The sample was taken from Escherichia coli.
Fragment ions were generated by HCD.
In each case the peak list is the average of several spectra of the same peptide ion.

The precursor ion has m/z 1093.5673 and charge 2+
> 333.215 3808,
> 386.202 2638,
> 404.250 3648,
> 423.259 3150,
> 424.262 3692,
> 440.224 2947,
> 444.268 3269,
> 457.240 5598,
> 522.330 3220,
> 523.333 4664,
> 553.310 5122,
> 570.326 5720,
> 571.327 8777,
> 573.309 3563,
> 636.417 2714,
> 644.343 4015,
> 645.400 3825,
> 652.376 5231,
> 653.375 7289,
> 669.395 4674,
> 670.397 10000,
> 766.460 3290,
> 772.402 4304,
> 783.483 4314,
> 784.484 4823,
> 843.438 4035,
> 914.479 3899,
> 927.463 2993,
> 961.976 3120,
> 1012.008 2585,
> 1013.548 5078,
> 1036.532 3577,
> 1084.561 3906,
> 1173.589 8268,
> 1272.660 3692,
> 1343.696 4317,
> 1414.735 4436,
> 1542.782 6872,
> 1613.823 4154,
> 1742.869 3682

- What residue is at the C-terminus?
  Lysine (K).

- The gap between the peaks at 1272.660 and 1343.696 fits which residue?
  The spacing comes out at 71.036. That corresponds to alanine (A), residue mass 71.037.

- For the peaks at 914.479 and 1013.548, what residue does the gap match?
  It works out to 99.069, which fits valine (V) (residue mass 99.068).

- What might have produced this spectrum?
  KAMIEAGAAAVHFEDQLASVK
Est. probability: 99%
Alternatives: none in contention

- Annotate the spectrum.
  333.215 y3 | 404.250 y4 | 444.268 b4 | 573.309 b5 | 644.343 b6 | 645.400 y6 | 772.402 b8 | 843.438 b9 | 914.479 b10 | 927.463 b18^2+ | 961.976 b19-H2O^2+ | 1012.008 b20-NH3^2+ | 1013.548 b11 | 1036.532 y9 | 1084.561 p-H2O^2+ | 1173.589 y10 | 1272.660 y11 | 1343.696 y12 | 1414.735 y13 | 1542.782 y15 | 1613.823 y16 | 1742.869 y17

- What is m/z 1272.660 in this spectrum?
  Peak at m/z 1272.660, assigned y11: the last 11 residues (VHFEDQLASVK), charge 1+.